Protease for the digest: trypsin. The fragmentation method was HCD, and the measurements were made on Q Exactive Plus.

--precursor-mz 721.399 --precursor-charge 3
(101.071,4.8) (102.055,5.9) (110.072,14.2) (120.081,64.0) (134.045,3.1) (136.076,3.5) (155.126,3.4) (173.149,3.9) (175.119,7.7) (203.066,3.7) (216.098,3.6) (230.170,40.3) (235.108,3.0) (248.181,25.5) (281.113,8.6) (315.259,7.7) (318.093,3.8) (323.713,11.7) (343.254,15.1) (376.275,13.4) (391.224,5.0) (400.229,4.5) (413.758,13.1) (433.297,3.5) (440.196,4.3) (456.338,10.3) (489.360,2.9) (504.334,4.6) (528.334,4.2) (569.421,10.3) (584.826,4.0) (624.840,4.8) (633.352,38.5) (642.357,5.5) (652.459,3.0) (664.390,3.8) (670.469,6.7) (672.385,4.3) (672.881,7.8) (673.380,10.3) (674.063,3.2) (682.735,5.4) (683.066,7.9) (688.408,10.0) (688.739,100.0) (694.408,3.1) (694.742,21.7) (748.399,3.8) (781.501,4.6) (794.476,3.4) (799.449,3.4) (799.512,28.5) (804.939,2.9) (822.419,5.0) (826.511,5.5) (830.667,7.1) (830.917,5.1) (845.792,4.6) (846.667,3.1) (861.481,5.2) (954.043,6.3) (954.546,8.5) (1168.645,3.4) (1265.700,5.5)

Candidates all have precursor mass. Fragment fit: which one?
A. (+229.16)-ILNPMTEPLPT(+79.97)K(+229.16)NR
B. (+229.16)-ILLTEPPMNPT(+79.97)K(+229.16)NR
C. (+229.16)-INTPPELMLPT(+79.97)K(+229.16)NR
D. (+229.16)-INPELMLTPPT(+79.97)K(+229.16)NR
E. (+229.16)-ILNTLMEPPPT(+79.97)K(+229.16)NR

B

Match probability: 99%
Peak labels:
E immonium: 102.055
y1: 175.119
intact tag: 230.170
a1: 315.259
y3²⁺: 323.713
b1: 343.254
y5-H3PO4²⁺: 413.758
internal-PPMN: 440.196
b2: 456.338
b3: 569.421
y8-H3PO4²⁺: 584.826
y9-H3PO4²⁺: 633.352
b4-H2O: 652.459
b4: 670.469
prec-H3PO4³⁺: 688.739
y11-H3PO4²⁺: 748.399
b5-H2O: 781.501
b5: 799.512
y12-H3PO4²⁺: 804.939
y5-H3PO4: 826.511
y13-H3PO4²⁺: 861.481
y8-H3PO4: 1168.645
y9-H3PO4: 1265.700